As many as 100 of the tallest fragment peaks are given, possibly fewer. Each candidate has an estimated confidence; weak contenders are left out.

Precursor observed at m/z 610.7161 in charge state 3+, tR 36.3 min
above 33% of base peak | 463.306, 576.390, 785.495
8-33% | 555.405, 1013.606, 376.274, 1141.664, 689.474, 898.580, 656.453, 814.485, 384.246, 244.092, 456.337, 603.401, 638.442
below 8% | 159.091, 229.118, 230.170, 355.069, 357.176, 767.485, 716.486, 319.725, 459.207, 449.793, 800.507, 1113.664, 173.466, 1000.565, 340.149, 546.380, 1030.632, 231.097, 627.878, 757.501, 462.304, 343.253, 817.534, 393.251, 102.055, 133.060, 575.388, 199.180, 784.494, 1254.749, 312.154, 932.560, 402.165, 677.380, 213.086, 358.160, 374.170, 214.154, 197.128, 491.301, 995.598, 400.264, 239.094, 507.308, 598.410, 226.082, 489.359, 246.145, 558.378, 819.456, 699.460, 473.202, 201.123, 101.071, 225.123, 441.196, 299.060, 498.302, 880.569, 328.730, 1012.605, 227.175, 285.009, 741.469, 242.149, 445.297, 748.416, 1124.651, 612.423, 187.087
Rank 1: (+229.16)-LLVTELDQLISK(+229.16) (prob. 0.99)
Molecular formula: C78[13C]8H150N16[15N]2O24; Error: -0.8 ppm; Matched intensity: 79%; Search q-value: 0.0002; Order not fixed by the main ion series: none
Identified fragments:
376.274  y1
463.306  y2
576.390  y3
689.474  y4
817.534  y5
932.560  y6
343.253  b1
456.337  b2
555.405  b3
656.453  b4
785.495  b5
898.580  b6
1013.606  b7
1141.664  b8
1254.749  b9
445.297  y2-H2O
558.378  y3-H2O
800.507  y5-NH3
400.264  y5-H2O^2+
638.442  b4-H2O
767.485  b5-H2O
880.569  b6-H2O
995.598  b7-H2O
757.501  a5
1113.664  a8
199.180  LI-CO internal
201.123  VT internal
213.086  TE-H2O internal
214.154  QL-CO internal
227.175  LI internal
229.118  LD internal
231.097  TE internal
242.149  QL internal
244.092  DQ internal
340.149  ELD-H2O internal
357.176  LDQ internal
358.160  ELD internal
459.207  TELD internal
101.071  Imm-Q
102.055  Imm-E
230.170  intact tag

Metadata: Sampled organism(s): Thermochaetoides thermophila. Experimental condition: strain: CGMCC 3.17990; material: mycelium; medium: CCM medium; time: 3 days growth; temperature: 30, 50 and 55 °C mixed in one TMT set; fraction: 14. For digestion, trypsin was used. Acquisition details: instrument Q Exactive Plus, fragmentation HCD.